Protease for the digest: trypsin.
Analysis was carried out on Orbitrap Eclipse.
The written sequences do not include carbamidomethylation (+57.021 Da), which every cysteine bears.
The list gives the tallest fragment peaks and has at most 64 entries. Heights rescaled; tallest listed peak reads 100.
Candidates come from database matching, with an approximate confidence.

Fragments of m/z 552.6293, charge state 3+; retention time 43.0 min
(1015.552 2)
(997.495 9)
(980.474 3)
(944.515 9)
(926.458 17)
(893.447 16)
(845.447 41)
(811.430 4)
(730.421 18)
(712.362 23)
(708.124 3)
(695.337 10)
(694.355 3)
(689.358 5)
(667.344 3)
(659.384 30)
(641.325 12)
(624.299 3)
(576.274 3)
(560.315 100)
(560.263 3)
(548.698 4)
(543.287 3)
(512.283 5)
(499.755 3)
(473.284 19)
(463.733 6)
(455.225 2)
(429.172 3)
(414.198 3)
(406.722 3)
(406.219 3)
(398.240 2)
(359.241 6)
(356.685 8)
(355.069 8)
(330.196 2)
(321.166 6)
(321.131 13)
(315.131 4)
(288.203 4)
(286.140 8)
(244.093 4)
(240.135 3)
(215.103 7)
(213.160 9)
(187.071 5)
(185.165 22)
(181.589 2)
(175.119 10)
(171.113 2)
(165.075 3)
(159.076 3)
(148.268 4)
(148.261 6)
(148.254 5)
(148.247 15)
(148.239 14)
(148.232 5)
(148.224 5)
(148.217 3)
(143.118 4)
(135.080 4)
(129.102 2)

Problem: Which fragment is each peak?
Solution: 175.119: y1 +R, 288.203: y2 +I, 359.241: y3 +A, 473.284: y4 +N, 560.315: y5 +S, 659.384: y6 +V, 330.196: y6(2+), 730.421: y7 +A, 845.447: y8 +D, 944.515: y9 +V, 1015.552: y10 +A, 213.160: b2 +VI, 398.240: b4 +GQ, 512.283: b5 +N, 641.325: b6 +E, 712.362: b7 +A, 811.430: b8 +V, 926.458: b9 +D, 997.495: b10 +A, 543.287: y5-NH3, 624.299: b6-NH3, 694.355: b7-H2O, 695.337: b7-NH3, 980.474: b10-NH3, 185.165: a2, 143.118: int IG-CO, 159.076: int DA-CO, 171.113: int IG, 187.071: int DA, 215.103: int VD, 244.093: int NE, 286.140: int AVD, 315.131: int NEA, 414.198: int NEAV, 429.172: int GQNE

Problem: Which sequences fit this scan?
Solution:
1) VIGQNEAVDAVSNAIR	very high, 99%

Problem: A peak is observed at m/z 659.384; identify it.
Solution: The ion y6 gives the peak at m/z 659.384; it corresponds to the last 6 residues (VSNAIR), charge 1+.